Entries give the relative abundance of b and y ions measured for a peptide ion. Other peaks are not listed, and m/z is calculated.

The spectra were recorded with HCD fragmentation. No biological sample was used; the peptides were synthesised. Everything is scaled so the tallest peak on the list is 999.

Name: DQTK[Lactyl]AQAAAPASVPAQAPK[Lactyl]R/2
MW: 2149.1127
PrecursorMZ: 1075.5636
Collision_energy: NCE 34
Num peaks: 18
175.119 191 y1
244.093 110 b2
345.140 41 b3
472.288 140 y3
543.325 80 y4
545.257 42 b4
616.294 56 b5
815.389 56 b7
839.473 534 y7
938.542 84 y8
957.464 51 b9
1025.574 59 y9
1193.664 999 y11
1264.701 416 y12
1335.738 312 y13
1406.775 174 y14
1534.834 115 y15
1605.871 95 y16

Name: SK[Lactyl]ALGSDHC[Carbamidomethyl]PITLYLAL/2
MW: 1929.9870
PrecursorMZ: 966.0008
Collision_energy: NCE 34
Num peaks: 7
132.102 102 y1
203.139 206 y2
288.155 647 b2
316.223 66 y3
359.193 999 b3
472.277 179 b4
868.416 173 b8

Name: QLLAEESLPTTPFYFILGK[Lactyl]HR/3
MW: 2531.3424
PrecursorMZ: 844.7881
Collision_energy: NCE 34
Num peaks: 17
175.119 424 y1
242.150 332 b2
312.178 115 y2
355.234 295 b3
512.294 60 y3
569.315 493 y4
675.372 239 y10(2+)
682.399 395 y5
725.896 66 y11(2+)
795.484 268 y6
824.946 140 y13(2+)
942.552 370 y7
1105.615 280 y8
1252.684 82 y9
1349.736 999 y10
1450.784 126 y11
1648.885 351 y13

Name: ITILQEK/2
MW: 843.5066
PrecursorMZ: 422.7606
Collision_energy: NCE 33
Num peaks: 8
147.113 603 y1
215.139 773 b2
276.155 437 y2
328.223 162 b3
404.214 344 y3
517.298 999 y4
630.382 920 y5
731.430 989 y6

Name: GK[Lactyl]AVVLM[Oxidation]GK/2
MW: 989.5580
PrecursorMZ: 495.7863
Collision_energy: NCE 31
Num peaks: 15
147.113 268 y1
204.134 159 y2
258.145 999 b2
329.182 646 b3
351.170 296 y3
428.250 57 b4
464.254 331 y4
467.276 38 y8(2+)
527.319 4 b5
563.322 364 y5
640.403 10 b6
662.391 409 y6
733.428 914 y7
787.438 10 b7
933.544 2 y8

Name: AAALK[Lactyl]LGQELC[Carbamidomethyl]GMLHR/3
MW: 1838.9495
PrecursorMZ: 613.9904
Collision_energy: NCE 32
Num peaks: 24
143.081 886 b2
156.593 8 y2(2+)
175.119 632 y1
214.119 999 b3
307.166 78 y5(2+)
312.178 323 y2
327.203 121 b4
413.245 28 b8(2+)
425.262 427 y3
477.766 27 b9(2+)
527.319 290 b5
534.308 29 b10(2+)
556.302 52 y4
600.784 102 y10(2+)
613.324 767 y5
640.403 38 b6
697.424 21 b7
708.355 5 b13(2+)
757.384 24 y12(2+)
884.964 4 y15(2+)
954.525 15 b9
1015.481 7 y8
1200.561 4 y10
1528.786 9 b14